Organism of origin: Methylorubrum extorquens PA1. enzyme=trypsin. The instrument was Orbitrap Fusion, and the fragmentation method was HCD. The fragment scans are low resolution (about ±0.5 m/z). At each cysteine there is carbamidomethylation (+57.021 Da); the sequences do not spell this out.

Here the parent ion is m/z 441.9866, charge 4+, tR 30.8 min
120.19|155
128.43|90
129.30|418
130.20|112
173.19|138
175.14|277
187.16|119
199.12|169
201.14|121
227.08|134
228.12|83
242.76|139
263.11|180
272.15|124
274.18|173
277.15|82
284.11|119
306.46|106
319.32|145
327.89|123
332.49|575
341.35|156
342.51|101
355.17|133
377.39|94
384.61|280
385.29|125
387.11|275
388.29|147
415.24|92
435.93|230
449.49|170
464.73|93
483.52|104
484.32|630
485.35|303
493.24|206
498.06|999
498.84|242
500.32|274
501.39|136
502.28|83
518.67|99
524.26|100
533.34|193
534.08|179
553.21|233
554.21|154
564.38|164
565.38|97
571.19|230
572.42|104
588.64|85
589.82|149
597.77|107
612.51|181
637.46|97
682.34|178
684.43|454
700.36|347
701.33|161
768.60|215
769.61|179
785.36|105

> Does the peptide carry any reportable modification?
No modifications to list.

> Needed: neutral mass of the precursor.
First m/z − 1.00728, then × 4: 1763.917 Da.

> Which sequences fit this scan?
1. DRDPSEAPEGVKPVIR - 99%

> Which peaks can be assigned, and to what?
| m/z | ion |
|---|---|
| 175.14 | y1 |
| 242.76 | b4(2+) or y4(2+) |
| 272.15 | b2 |
| 332.49 | y9(3+) |
| 387.11 | b3 or y3 |
| 449.49 | y8(2+) |
| 484.32 | y4 or b4 |
| 498.06 | y9(2+) |
| 533.34 | y10(2+) |
| 553.21 | b5-H2O |
| 571.19 | b5 |
| 597.77 | y11(2+) |
| 612.51 | y5 |
| 682.34 | b6-H2O |
| 700.36 | b6 |
| 701.33 | b6 M+1 |
| 768.60 | y7 |

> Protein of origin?
Glutamate--tRNA ligase 1 (gltX1, A9W910), residues 129 to 144.

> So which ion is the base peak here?
The ion y9(2+) accounts for m/z 498.06: the last 9 residues (PEGVKPVIR), charge 2+.